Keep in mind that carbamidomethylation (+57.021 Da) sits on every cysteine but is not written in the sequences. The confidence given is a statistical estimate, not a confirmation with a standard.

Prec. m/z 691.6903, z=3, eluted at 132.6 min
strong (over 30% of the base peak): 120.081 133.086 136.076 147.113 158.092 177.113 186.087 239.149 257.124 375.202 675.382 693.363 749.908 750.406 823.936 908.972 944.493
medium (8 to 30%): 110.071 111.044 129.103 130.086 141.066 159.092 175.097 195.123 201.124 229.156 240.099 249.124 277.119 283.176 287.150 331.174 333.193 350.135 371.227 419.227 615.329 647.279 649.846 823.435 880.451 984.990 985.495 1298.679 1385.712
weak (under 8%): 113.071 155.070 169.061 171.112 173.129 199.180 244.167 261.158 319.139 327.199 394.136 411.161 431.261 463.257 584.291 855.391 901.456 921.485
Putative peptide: NAAGNFISPTERLSPNAWK, confident, 99%
Elemental formula: C92H141N27O28
From protein: 2,4-dienoyl-CoA reductase [(3E)-enoyl-CoA-producing], mitochondrial (DECR1, Q16698)
Location: 144-162
Species: Homo sapiens
Neutral mass: 2072.049 Da
Order not fixed by the main ion series: N1-A2, P9-S14, P15-A17
Peaks accounted for:
158.09,a2
186.09,b2
908.97,y16^2
693.36,y12^2
147.11,y1
944.49,y17^2
120.08,immonium F
750.41,y13^2 13C
749.91,y13^2
375.20,int(NFI)
257.12,b3
823.94,y14^2 13C
130.09,y1-NH3
823.44,y14^2
649.85,y11^2
129.10,y1-H2O
1298.68,y11
1385.71,y12
333.19,y2
159.09,immonium W
240.10,b3-NH3
201.12,int(IS)
615.33,y5
880.45,y15^2
173.13,int(IS-CO)
319.14,int(GNF)
169.06,b2-NH3
411.16,b5-NH3
855.39,b9-NH3
261.16,int(FI)

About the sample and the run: Sample: Homo sapiens. Sample conditions: method: Q Exactive, LC-MS/MS. Ion dissociation was performed by HCD.